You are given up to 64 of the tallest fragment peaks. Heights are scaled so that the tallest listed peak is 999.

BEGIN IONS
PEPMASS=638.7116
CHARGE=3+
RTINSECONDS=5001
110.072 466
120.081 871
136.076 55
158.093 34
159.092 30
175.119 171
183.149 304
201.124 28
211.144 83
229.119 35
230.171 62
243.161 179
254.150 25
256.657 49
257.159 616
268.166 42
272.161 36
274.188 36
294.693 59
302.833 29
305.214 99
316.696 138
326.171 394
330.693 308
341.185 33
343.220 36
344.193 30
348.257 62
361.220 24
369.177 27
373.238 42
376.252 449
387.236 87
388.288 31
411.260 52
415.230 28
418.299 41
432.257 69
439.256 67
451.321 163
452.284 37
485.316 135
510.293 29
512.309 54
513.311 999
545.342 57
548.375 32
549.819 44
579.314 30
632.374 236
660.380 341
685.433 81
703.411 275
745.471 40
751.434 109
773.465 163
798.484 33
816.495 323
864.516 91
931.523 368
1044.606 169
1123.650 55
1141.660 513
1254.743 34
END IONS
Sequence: [+304.2071]-AHFLPLDLASLASVR (99%)
Elemental formula: C82[13C]7H145N21[15N]2O23; Calculated mass: 1913.1059 Da; Matched intensity: 84%; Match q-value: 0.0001; Observed mass: 1913.113 Da; Stretches of unproven order: none
Marked peaks: 513.311: b2+ | 120.081: immonium F | 257.159: b2++ | 1141.660: y11+ | 110.072: immonium H | 376.252: b1+ | 326.171: internal PLD | 931.523: y9+ | 660.380: b3+ | 816.495: y8+ | 330.693: b3++ | 183.149: internal LP-CO | 703.411: y7+ | 632.374: y6+ | 175.119: y1+ | 1044.606: y10+ | 773.465: b4+ | 485.316: a2+ | 305.214: cleaved tag | 387.236: b4++ | 211.144: internal LP | 432.257: y4+ | 439.256: internal LPLD | 348.257: a1+ | 545.342: y5+ | 1123.650: y11-H2O+ | 549.819: b7++ | 745.471: a4+ | 272.161: internal LAS | 274.188: y2+ | 229.119: internal LD | 158.093: y1-NH3+ | 1254.743: y12+ | 798.484: y8-H2O+ | 344.193: y3-NH3+ | 510.293: internal PLDLA | 415.230: y4-NH3+ | 201.124: internal SL | 254.150: internal LAS-H2O | 361.220: y3+

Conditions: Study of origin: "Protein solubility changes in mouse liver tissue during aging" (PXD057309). In terms of species, the sample is from Mus musculus. Experimental condition: run type: fraction series; material: liver; fraction: 15. Proteolysis: trypsin. Data were collected with HCD fragmentation on Orbitrap Exploris 480.